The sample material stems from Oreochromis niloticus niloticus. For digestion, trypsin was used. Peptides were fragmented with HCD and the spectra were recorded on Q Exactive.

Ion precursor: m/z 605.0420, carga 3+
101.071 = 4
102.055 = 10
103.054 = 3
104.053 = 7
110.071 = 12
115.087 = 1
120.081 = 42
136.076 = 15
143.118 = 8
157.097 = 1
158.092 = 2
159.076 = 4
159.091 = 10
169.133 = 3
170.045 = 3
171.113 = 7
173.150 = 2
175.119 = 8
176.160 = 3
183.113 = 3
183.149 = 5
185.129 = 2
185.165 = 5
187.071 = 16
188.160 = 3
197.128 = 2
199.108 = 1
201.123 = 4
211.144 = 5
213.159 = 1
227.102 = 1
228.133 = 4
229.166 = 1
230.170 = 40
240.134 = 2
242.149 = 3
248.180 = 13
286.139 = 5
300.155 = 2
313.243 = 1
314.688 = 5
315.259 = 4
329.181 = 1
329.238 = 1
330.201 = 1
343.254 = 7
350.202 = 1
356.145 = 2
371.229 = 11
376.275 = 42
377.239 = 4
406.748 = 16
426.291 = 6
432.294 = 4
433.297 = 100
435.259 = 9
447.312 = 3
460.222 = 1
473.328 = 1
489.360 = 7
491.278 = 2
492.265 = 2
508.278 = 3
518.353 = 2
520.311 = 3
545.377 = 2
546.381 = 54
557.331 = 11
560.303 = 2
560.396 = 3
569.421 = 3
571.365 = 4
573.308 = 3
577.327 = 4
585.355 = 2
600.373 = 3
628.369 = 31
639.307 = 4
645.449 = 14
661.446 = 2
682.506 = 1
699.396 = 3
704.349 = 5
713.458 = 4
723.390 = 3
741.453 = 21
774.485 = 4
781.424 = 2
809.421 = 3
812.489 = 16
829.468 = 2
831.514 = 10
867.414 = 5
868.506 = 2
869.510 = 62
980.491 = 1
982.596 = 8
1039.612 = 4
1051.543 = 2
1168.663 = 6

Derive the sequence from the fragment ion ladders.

The precursor has m/z 605.0420 and charge 3+, which gives a neutral mass of 1812.104 Da.

The y ladder begins at 19.018 (water plus a proton) and is read from the C-terminus:
y1 376.275: +357.257 = K(+229.16)
y2 433.297: +57.022 = G
y3 546.381: +113.084 = L/I
y4 645.449: +99.068 = V
y5 774.485: +129.036 = E
y6 831.514: +57.029 = G
End of the y ladder to MH+: 981.60 = a gap (residues unknown)

We read the b series from the N-terminus, starting from a proton (1.007):
b2 426.291: +425.284 = maybe P + V, after taking off the terminal +229.16; order not shown
b3 557.331: +131.040 = M
b4 628.369: +71.038 = A
b5 741.453: +113.084 = L/I
b6 812.489: +71.036 = A
b7 869.510: +57.021 = G
b8 982.596: +113.086 = L/I
b9 1039.612: +57.016 = G
b10 1168.663: +129.051 = E

Partial sequence: [gap 425.284]MALAGLGEVLGK[TMT6plex]. I and L are not distinguished.

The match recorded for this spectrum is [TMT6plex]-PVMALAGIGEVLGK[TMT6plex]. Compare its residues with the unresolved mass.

[TMT6plex]-PV accounts for the 425.284 gap (calc. 425.284).
Total: 1812.095 Da calculated, 1812.104 Da from the precursor.

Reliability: 99%
What each peak is: immonium E at 102.055, immonium M at 104.053, internal GI-28 at 143.118, internal GE-28 at 159.076, internal GI at 171.113, internal AL at 185.129, internal VL-28 at 185.165, internal GE at 187.071, internal VL at 213.159, internal GIG at 228.133, intact tag at 230.170, internal LAG at 242.149, internal GEV at 286.139, internal IGE at 300.155, y1 at 376.275, b2 at 426.291, y2 at 433.297, y3 at 546.381, b3 at 557.331, a4 at 600.373, b4 at 628.369, y4 at 645.449, a5 at 713.458, b5 at 741.453, y5 at 774.485, b6 at 812.489, y6 at 831.514, b7 at 869.510, b8 at 982.596, b9 at 1039.612, b10 at 1168.663